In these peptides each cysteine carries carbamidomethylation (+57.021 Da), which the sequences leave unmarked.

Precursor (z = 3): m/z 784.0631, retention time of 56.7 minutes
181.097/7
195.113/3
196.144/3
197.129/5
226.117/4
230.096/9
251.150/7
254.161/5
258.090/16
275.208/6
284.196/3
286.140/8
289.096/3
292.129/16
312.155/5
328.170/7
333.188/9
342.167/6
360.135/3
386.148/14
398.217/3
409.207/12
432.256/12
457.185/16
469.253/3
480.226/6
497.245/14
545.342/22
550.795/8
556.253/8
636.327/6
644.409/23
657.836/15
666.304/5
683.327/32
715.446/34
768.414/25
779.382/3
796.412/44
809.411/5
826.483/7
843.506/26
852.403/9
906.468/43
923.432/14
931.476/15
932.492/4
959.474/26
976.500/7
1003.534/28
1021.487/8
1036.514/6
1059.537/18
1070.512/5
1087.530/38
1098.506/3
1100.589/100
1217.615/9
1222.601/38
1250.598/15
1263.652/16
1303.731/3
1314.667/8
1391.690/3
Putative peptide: PRNEWIYQYPCQAVIVASR (very likely, 90%)
Modified residues: only the fixed ones
Molecular formula: C106H160N30O29S
Theoretical neutral mass: 2349.1688 Da
Intensity explained: 76%
Backbone bonds with an ion: 14 of 18
Annotation: PC-CO internal = 230.096; b2 = 254.161; PC internal = 258.090; AVI internal = 284.196; CQ internal = 289.096; YQ internal = 292.129; y3 = 333.188; b5++ = 342.167; CQA internal = 360.135; PCQ internal = 386.148; y4 = 432.256; PCQA internal = 457.185; a4 = 469.253; b4 = 497.245; y5 = 545.342; y10++ = 550.795; PCQAV internal = 556.253; y6 = 644.409; b5-NH3 = 666.304; b5 = 683.327; y7 = 715.446; a6 = 768.414; b6-NH3 = 779.382; b6 = 796.412; y8-NH3 = 826.483; y8 = 843.506; a7 = 931.476; b7 = 959.474; y9 = 1003.534; b17-NH3++ = 1036.514; a8 = 1059.537; b8-NH3 = 1070.512; b8 = 1087.530; y10 = 1100.589; a9 = 1222.601; b9 = 1250.598; y11 = 1263.652

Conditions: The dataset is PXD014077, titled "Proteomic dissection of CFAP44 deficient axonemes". The material is from Leishmania mexicana MHOM/GT/2001/U1103. Conditions of this sample: strain: MHOM/GT/2001/U1103 Cas9 T7; material: flagellar skeletons (axonemes) of promastigotes; genotype: parental (Cas9 T7); extract: detergent- and salt-insoluble flagellar skeleton fraction. The protein sample was treated with trypsin for digestion. Spectra were acquired by HCD fragmentation; the instrument was Q Exactive.